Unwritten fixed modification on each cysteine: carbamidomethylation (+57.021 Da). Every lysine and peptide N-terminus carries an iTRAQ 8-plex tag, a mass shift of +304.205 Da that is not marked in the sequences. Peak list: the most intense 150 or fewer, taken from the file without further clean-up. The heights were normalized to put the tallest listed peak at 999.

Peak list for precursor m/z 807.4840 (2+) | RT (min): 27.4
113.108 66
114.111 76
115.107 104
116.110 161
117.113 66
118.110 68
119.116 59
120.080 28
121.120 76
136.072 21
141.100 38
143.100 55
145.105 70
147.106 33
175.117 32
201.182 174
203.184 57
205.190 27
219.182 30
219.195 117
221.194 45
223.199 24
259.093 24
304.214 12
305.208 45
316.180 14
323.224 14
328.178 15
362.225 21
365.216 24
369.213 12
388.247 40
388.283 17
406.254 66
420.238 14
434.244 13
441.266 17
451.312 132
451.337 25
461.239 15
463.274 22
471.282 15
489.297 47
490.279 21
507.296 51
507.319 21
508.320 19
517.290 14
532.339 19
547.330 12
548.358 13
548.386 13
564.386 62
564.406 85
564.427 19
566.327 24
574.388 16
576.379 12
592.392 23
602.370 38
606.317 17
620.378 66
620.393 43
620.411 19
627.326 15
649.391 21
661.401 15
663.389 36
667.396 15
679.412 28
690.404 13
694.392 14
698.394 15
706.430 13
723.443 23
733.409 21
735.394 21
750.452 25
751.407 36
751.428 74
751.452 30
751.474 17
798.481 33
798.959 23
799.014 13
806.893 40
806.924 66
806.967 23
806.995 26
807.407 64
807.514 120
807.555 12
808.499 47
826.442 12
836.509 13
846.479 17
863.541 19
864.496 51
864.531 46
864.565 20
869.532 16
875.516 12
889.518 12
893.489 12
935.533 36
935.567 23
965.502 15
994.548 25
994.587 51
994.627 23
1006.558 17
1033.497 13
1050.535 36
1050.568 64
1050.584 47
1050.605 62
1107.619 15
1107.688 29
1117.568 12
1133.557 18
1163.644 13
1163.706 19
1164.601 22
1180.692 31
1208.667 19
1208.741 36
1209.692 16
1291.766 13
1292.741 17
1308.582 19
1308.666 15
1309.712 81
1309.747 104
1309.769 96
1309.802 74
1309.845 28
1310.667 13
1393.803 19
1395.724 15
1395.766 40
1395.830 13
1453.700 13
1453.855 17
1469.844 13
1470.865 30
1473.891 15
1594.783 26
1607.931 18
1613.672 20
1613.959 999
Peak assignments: 113.108 tag reporter; 114.111 tag reporter; 115.107 tag reporter; 116.110 tag reporter; 117.113 tag reporter; 118.110 tag reporter; 119.116 tag reporter; 121.120 tag reporter; 406.254 b_1; 451.312 y_1; 489.297 b_2-H2O; 564.406 y_2; 592.392 a_3; 602.370 b_3-H2O; 620.393 b_3; 723.443 a_4; 733.409 b_4-H2O; 750.452 y_4; 751.428 b_4; 798.481 precursor-H2O²⁺; 863.541 y_5; 864.531 b_5; 935.567 b_6; 994.587 y_6; 1050.584 b_7; 1107.688 y_7; 1163.644 b_8; 1208.741 y_8
Peptide: TTIMLADLK
Confidence in the match: very high
Lower-ranked matches: n/a
Mass error: -9.2 ppm

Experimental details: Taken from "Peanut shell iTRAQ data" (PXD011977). Sample source (organism): Arachis hypogaea. Sample conditions: run type: fraction series; material: shell; extract: high-pH reversed-phase peptide fraction; itraq channels: mixed treatment conditions. Protease for the digest: trypsin. Analysis was carried out on TripleTOF 5600.